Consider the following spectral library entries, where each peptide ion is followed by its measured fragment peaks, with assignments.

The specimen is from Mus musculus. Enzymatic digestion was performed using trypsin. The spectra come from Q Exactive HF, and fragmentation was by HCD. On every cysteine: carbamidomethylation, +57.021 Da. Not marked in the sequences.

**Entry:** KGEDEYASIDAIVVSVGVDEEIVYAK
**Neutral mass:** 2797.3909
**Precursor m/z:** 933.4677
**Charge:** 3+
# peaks
1431.70  0.059
1391.66  0.043 [b13]
1308.65  0.102
1302.66  0.128
1292.59  0.248 [b12]
1221.63  0.054 [y11]
1179.51  0.457 [b11]
1174.61  0.227
1122.56  0.304 [y10]
1108.48  0.154 [b10]
1075.54  0.477
1065.55  0.100 [y9]
1058.52  0.043
975.39  0.141
966.48  0.053 [y8]
961.50  0.164
890.46  0.159
880.37  0.109 [b8]
793.33  0.108 [b7]
790.30  0.110
777.38  0.281
617.35  0.050
590.26  0.198 [b11 2+]
564.18  0.052
563.18  0.267
554.74  0.113 [b10 2+]
532.20  0.050
518.19  0.047
488.31  0.061
480.28  0.145 [y4]
434.14  0.403
419.12  0.056
406.15  0.104
390.13  0.122
389.15  0.157
381.21  0.198 [y3]
372.12  0.111
359.27  0.105
328.19  0.049
304.98  0.057
303.10  1.000
268.16  0.103
261.09  0.291
259.09  0.051
258.11  0.134
246.18  0.131
243.08  0.115
240.10  0.105
233.09  0.051
229.12  0.049
218.15  0.105 [y2]
204.09  0.047
200.14  0.112 [y2-H2O]
175.12  0.053
174.06  0.429
167.08  0.045
159.09  0.044
147.11  0.338 [y1]
146.06  0.152
138.06  0.055
136.08  0.117 [immonium Y]
130.09  0.141 [y1-NH3]
129.10  0.173 [y1-H2O]
120.08  0.235
How sure: high